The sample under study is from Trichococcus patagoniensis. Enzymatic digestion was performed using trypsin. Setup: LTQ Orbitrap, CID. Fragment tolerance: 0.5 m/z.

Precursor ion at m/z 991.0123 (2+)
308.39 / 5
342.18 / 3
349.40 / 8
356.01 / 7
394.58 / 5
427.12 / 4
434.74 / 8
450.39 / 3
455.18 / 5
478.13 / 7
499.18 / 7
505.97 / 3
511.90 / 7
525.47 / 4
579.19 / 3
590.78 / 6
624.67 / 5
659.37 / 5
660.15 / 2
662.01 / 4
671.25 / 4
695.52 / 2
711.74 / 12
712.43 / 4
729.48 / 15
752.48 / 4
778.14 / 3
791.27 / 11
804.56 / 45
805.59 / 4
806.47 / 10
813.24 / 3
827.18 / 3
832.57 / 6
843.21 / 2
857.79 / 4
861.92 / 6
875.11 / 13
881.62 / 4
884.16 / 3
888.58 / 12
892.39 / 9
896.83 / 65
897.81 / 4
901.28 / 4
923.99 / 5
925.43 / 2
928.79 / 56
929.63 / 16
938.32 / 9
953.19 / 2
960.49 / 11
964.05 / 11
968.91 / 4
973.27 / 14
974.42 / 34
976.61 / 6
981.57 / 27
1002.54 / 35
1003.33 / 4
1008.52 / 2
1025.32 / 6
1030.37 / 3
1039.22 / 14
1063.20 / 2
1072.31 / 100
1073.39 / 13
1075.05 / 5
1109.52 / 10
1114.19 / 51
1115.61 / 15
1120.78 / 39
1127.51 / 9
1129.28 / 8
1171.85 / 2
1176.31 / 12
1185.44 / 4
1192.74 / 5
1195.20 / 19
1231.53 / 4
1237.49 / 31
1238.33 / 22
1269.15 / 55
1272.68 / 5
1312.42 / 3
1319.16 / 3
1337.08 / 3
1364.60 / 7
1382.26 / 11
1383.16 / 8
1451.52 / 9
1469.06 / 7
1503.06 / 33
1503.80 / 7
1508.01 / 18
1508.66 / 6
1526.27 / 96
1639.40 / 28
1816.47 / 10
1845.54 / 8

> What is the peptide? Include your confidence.
VNQIGSLTETFEAIEMAK
Confidence: very high, 99%

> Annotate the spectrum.
511.90 b5
662.01 y6
791.27 y7
813.24 b8
875.11 y16-H2O^2+
884.16 y16^2+
923.99 b9-H2O
938.32 y8
981.57 precursor-H2O^2+
1025.32 b10-H2O
1039.22 y9
1269.15 y11
1319.16 b12
1382.26 y12
1383.16 y12 iso1
1526.27 y14
1639.40 y15
1816.47 b17-H2O

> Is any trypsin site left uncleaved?
No missed cleavages.

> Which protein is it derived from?
Enolase (eno, A0A2T5IN80), residues 341 to 358.

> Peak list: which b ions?
b5, b8 and b12.

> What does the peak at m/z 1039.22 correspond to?
That's y9 at m/z 1039.22, in other words the last 9 residues (TFEAIEMAK), charge 1+.